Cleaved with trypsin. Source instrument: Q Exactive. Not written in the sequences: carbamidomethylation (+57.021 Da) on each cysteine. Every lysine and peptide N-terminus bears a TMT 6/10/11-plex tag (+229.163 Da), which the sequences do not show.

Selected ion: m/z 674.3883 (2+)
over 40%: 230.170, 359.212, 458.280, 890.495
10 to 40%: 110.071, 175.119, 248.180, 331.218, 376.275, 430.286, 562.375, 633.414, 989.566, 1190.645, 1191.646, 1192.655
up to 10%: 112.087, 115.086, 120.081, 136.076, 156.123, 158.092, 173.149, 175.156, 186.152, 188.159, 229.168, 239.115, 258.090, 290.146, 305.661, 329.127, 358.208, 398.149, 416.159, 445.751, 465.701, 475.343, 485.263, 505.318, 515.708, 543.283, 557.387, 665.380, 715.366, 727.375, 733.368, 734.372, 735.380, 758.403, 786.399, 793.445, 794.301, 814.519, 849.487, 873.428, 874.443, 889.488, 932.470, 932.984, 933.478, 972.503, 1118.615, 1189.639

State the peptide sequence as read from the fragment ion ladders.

A neutral mass of 1346.762 Da follows from the precursor at m/z 674.3883 with charge 2+.

From the C-terminus, the y series, with water plus one proton (19.018) as its origin:
y1 376.275: +357.257 = K(+229.16)
y2 475.343: +99.068 = V
y3 562.375: +87.032 = S
y4 633.414: +71.039 = A
y5 793.445: +160.031 = C(+57.02)
y6 890.495: +97.050 = P
y7 989.566: +99.071 = V
The whole peptide (MH+) lies 358.20 above the last y ion, matching E with the terminal +229.16

Reading from the N-terminal end, the b series starts at a proton (1.007):
b1 359.212: +358.205 = E with the terminal +229.16
b2 458.280: +99.068 = V
b4 715.366: +257.086 = a gap, perhaps C(+57.02) + P, or E + Q
b5 786.399: +71.033 = A
b6 873.428: +87.029 = S
b7 972.503: +99.075 = V
Gap between the last b ion and the whole peptide (MH+, less water): 357.26 = K(+229.16)

Match: EVPCASVK, calculated mass 1346.763 Da.

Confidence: 99%
Peak annotations:
  230.17 intact tag
  258.09 internal PC
  329.13 internal PCA
  331.22 a1
  359.21 b1
  376.28 y1
  416.16 internal PCAS
  430.29 a2
  445.75 y6++
  458.28 b2
  475.34 y2
  562.38 y3
  633.41 y4
  665.38 precursor-H2O++
  715.37 b4
  758.40 a5
  786.40 b5
  793.45 y5
  873.43 b6
  890.50 y6
  972.50 b7
  989.57 y7